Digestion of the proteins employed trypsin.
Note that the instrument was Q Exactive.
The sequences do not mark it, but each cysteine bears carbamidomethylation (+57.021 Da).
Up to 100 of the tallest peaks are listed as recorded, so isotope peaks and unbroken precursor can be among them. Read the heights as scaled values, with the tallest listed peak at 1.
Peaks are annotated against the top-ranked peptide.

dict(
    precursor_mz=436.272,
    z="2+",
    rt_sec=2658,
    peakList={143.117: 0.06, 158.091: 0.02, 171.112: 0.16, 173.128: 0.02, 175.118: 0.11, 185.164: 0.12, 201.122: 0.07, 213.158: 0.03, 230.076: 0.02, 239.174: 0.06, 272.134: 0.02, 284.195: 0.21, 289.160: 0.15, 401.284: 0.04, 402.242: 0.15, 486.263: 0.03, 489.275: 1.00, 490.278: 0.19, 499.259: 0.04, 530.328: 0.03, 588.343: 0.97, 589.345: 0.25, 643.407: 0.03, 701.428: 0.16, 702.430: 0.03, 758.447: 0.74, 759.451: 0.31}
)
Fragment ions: 143.117 [a2]; 158.091 [y1-NH3]; 171.112 [b2]; 173.128 [SL-CO internal]; 175.118 [y1]; 185.164 [IV-CO internal]; 201.122 [SL internal]; 213.158 [IV internal]; 272.134 [y2-NH3]; 284.195 [b3]; 289.160 [y2]; 402.242 [y3]; 489.275 [y4]; 490.278 [y4 M+1]; 588.343 [y5]; 589.345 [y5 M+1]; 701.428 [y6]; 702.430 [y6 M+1]
Best match: GLIVSLNR
How sure: very high
Runners-up: none close
Mods: none
Neutral mass: 870.529 Da
Order taken from the database: G1-L2